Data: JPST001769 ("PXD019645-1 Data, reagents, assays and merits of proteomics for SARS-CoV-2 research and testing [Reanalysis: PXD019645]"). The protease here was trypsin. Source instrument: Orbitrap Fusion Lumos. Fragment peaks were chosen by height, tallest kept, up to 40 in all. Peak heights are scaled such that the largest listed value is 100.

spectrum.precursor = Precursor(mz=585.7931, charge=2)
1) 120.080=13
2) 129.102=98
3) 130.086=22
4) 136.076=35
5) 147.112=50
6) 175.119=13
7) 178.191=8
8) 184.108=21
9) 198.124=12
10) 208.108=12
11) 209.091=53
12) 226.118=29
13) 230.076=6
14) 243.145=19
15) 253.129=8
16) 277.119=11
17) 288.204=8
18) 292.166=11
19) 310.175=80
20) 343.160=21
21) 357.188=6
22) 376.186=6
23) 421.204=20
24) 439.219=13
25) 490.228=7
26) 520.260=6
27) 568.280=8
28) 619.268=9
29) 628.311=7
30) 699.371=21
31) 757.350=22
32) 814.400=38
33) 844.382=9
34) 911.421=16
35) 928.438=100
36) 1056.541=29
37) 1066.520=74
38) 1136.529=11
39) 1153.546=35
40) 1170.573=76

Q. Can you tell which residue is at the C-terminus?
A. K, lysine.

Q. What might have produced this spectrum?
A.
#1 NKNDLFEYK (near certain, 99%)

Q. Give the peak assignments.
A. imm(F) = 120.08 | y1-H2O = 129.10 | y1-NH3 = 130.09 | imm(Y) = 136.08 | y1 = 147.11 | b2-NH3 = 226.12 | int. ND = 230.08 | b2 = 243.15 | int. FE = 277.12 | y2-H2O = 292.17 | y2 = 310.18 | int. NDL = 343.16 | b3 = 357.19 | int. DLF = 376.19 | y3-H2O = 421.20 | y3 = 439.22 | int. NDLF = 490.23 | y8-NH3^2 = 520.26 | b5-NH3 = 568.28 | y5 = 699.37 | y6 = 814.40 | b7-NH3 = 844.38 | y7-NH3 = 911.42 | y7 = 928.44 | y8 = 1056.54 | precursor = 1170.57

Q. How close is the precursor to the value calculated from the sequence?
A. With a calculated m/z of 585.7931, the error comes to 0.0 ppm.

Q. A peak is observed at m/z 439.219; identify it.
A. What appears at m/z 439.219 is y3, namely the last 3 residues (EYK), charge 1+.

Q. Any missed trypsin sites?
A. Yes, 1; the enzyme did not cut after K2.